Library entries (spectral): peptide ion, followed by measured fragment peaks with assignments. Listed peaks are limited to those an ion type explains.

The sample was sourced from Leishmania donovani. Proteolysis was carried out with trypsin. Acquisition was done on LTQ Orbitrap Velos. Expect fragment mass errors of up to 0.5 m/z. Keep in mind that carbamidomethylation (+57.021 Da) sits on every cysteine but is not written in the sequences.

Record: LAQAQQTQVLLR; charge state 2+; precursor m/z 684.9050
{"mz": 288.2, "i": 47} = y2
{"mz": 401.2, "i": 42} = y3
{"mz": 500.4, "i": 55} = y4
{"mz": 512.3, "i": 27} = b5
{"mz": 628.4, "i": 14} = y5
{"mz": 640.3, "i": 46} = b6
{"mz": 729.5, "i": 54} = y6
{"mz": 839.6, "i": 25} = y7-18
{"mz": 857.6, "i": 100} = y7
{"mz": 985.5, "i": 53} = y8
{"mz": 1056.6, "i": 49} = y9
{"mz": 1194.6, "i": 27} = b11
How sure: 99%

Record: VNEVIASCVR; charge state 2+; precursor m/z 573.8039
{"mz": 175.1, "i": 10} = y1
{"mz": 274.1, "i": 7} = y2
{"mz": 325.2, "i": 8} = b3-18
{"mz": 343.2, "i": 39} = b3
{"mz": 414.3, "i": 13} = a4
{"mz": 425.3, "i": 8} = b4-17
{"mz": 434.3, "i": 8} = y3
{"mz": 442.2, "i": 31} = b4
{"mz": 521.3, "i": 34} = y4
{"mz": 538.4, "i": 24} = b5-17
{"mz": 592.3, "i": 73} = y5
{"mz": 609.3, "i": 11} = b6-17
{"mz": 705.4, "i": 100} = y6
{"mz": 713.5, "i": 8} = b7
{"mz": 804.5, "i": 25} = y7
{"mz": 933.6, "i": 10} = y8
How sure: 99%